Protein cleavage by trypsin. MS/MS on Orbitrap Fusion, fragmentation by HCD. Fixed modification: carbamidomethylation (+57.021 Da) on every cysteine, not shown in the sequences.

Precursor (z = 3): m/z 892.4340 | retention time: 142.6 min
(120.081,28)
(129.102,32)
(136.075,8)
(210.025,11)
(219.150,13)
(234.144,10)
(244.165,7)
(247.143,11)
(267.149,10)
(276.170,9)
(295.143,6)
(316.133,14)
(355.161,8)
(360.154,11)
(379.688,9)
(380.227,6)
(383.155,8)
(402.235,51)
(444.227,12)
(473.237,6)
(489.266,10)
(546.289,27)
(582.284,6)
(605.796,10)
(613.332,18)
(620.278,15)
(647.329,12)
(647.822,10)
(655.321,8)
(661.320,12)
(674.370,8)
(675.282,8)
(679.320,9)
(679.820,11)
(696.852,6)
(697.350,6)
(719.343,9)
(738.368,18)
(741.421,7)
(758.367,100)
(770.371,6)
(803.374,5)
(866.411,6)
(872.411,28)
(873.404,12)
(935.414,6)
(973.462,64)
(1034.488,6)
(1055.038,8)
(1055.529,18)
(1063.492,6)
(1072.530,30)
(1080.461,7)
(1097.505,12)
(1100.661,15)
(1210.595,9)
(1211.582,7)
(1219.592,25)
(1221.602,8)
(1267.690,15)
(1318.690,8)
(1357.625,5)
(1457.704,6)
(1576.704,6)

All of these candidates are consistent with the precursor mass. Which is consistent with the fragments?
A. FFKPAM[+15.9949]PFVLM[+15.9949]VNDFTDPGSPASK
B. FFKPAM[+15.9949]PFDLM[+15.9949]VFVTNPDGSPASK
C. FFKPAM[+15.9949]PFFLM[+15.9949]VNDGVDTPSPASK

B, which is FFKPAM[+15.9949]PFDLM[+15.9949]VFVTNPDGSPASK. In terms of matched b and y ions, the counts are 9 for A, 18 for B and 6 for C.

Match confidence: very strong, 99%
Peak annotations: y2 234.144, y4 402.235, y5 489.266, y6 546.289, y7 661.320, y8 758.367, y8²⁺ 379.688, y9 872.411, y10 973.462, y11 1072.530, y12 1219.592, b2 295.143, b6 738.368, b9 1097.505, b10 1210.595, b10²⁺ 605.796, b11 1357.625, b11²⁺ 679.320, y1-H2O 129.102, y19-NH3²⁺ 1034.488, b6-CH4SO 674.370, a2 267.149, int. VF-CO 219.150, int. VF 247.143, int. FK 276.170, int. PAM[+15.9949] 316.133, int. PFD 360.154, int. KPAM[+15.9949] 444.227, int. PFDL 473.237, int. PFDLM[+15.9949] 620.278, int. PAM[+15.9949]PFD 675.282, int. PFDLM[+15.9949]V 719.343, Imm-F 120.081, b11²⁺+i 679.820